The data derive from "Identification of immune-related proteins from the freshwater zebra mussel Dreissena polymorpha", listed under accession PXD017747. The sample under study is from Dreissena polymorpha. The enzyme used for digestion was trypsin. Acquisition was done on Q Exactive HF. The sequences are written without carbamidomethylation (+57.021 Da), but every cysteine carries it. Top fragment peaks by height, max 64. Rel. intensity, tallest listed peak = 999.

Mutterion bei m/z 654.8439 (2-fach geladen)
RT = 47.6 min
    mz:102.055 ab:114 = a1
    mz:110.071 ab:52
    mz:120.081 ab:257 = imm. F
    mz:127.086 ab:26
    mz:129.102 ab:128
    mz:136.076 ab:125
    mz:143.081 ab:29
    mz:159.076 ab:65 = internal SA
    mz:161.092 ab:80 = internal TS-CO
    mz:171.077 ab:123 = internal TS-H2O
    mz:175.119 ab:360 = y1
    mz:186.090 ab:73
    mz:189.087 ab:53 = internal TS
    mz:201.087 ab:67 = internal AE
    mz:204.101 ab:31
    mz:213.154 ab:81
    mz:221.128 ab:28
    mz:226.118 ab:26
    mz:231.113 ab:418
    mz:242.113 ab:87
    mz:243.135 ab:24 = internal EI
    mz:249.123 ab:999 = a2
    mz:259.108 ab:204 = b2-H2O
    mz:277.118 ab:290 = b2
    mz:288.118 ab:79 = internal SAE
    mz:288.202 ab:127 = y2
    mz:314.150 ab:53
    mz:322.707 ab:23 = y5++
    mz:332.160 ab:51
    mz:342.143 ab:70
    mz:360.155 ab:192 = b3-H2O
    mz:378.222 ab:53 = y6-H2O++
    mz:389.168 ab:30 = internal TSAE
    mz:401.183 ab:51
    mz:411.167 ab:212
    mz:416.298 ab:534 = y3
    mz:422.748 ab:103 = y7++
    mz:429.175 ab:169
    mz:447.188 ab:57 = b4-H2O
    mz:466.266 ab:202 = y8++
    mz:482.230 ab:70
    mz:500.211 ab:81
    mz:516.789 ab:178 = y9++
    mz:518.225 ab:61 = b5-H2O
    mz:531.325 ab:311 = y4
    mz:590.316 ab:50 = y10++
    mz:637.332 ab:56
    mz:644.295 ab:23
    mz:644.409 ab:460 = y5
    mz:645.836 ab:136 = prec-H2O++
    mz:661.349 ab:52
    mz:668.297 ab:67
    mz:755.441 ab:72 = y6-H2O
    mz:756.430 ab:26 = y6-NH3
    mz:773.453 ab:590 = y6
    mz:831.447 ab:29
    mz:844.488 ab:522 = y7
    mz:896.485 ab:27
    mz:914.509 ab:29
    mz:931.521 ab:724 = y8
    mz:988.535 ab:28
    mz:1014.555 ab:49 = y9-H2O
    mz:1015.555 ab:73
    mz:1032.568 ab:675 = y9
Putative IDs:
* EFTSAEIDKLR | very strong
Precursor error: +0.9 ppm | Intensity explained: 78% | Measured neutral mass: 1307.673 Da